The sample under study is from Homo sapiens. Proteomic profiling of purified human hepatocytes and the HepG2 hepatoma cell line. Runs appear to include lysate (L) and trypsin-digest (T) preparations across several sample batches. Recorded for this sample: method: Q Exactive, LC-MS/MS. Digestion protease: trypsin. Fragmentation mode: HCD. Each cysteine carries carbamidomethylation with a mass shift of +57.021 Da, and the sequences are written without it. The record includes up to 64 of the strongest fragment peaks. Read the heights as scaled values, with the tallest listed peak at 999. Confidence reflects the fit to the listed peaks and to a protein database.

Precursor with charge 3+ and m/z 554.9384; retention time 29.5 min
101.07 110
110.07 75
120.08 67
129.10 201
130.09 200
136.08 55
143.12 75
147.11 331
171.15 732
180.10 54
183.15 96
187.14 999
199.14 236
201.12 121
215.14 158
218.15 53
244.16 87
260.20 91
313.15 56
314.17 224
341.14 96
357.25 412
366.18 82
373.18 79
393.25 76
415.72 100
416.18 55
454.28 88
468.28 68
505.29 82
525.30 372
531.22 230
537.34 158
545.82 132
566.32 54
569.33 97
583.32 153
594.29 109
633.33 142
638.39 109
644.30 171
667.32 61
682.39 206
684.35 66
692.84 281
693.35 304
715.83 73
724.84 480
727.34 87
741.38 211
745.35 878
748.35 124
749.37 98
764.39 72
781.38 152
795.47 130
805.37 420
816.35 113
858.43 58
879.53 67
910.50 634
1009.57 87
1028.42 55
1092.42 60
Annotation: y1-H2O+ 129.10, y1-NH3+ 130.09, y1+ 147.11, a2+ 187.14, b2+ 215.14, y2+ 260.20, y3+ 357.25, b7++ 373.18, y4-H2O+ 468.28, y5-CH4SO+ 569.33, y5+ 633.33, y12++ 667.32, y6-CH4SO+ 684.35, y13-CH4SO++ 692.84, y13-H2O++ 715.83, y13++ 724.84, b7-H2O+ 727.34, y7-CH4SO+ 741.38, b7+ 745.35, y6+ 748.35, y14++ 781.38, y7+ 805.37, b8+ 858.43
Possible peptides:
1. TLDRSGDLGDM(ox)EPLK | 99%
PTMs: oxidation on M11; Precursor mass error: +0.2 ppm; Backbone bonds with an ion: 10 of 14; Source protein: Catenin delta-1 (CTNND1, O60716); Residues: 916-930; Protein's organism: Homo sapiens; Measured neutral mass: 1661.793 Da; Stretches of unproven order: R4-D7, M11-E12